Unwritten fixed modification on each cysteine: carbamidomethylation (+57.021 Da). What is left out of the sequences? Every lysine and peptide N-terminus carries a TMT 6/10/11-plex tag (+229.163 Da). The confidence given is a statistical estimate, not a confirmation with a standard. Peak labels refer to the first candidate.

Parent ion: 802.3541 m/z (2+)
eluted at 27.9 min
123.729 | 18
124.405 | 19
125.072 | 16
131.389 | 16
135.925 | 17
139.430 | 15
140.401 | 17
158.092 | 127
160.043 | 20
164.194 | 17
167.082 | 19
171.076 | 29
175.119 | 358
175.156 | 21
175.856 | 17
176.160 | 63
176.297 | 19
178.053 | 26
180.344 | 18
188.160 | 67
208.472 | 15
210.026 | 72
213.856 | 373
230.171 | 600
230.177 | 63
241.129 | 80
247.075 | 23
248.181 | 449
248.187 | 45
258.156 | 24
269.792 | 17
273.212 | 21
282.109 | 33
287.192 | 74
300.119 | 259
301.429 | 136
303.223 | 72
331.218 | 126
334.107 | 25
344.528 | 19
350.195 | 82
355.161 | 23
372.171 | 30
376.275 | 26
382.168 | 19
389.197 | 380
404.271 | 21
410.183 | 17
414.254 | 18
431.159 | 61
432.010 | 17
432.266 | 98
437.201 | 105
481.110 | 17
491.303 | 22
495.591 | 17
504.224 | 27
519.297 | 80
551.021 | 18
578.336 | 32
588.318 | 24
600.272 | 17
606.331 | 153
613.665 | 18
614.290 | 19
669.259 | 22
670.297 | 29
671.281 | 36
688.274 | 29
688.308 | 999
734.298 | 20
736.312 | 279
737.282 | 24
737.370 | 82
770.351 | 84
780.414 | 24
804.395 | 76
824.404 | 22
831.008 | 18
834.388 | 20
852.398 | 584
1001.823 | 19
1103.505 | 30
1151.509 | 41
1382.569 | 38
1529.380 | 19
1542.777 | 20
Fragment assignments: 175.119: y1+ +R; 331.218: b1+ +T; 432.266: b2+ +T; 519.297: b3+ +S; 606.331: b4+ +S; 737.370: b5+ +M; 852.398: b6+ +D; 1151.509: b9+ +PSD; 158.092: y1-NH3+; 389.197: y3-CH4SO+; 504.224: y4-CH4SO+; 688.308: y6-CH4SO+; 734.298: y6-H2O+; 414.254: b2-H2O+; 588.318: b4-H2O+; 834.388: b6-H2O+; 303.223: a1+; 404.271: a2+; 491.303: a3+; 578.336: a4+; 824.404: a6+; 770.351: prec-CH4SO++; 282.109: int(DPS-H2O); 300.119: int(DPS); 334.107: int(SMD); 431.159: int(SMDP); 230.171: intact tag
Putative peptide: TTSSMDPSDM[+15.9949]MR (uncertain) or TTSSMDPSDMM[+15.9949]R (uncertain)
From protein: MAP/microtubule affinity-regulating kinase 3 (Mark3, Q03141); Residues: 666-677; Neutral mass: 1602.694 Da

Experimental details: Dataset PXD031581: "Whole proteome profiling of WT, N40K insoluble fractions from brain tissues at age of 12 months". Sample organism: Mus musculus. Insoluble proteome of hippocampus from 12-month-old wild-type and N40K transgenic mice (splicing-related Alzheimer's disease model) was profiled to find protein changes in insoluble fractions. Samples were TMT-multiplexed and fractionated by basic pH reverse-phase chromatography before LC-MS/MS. Conditions of this sample: run type: fraction series; material: hippocampus; time: 12 months of age; extract: RIPA-insoluble fraction (8 M urea, 2% SDS); tmt mix: wild type and N40K transgenic; fraction: 34. The digestion used trypsin. Note that the data were acquired on Q Exactive HF with HCD fragmentation.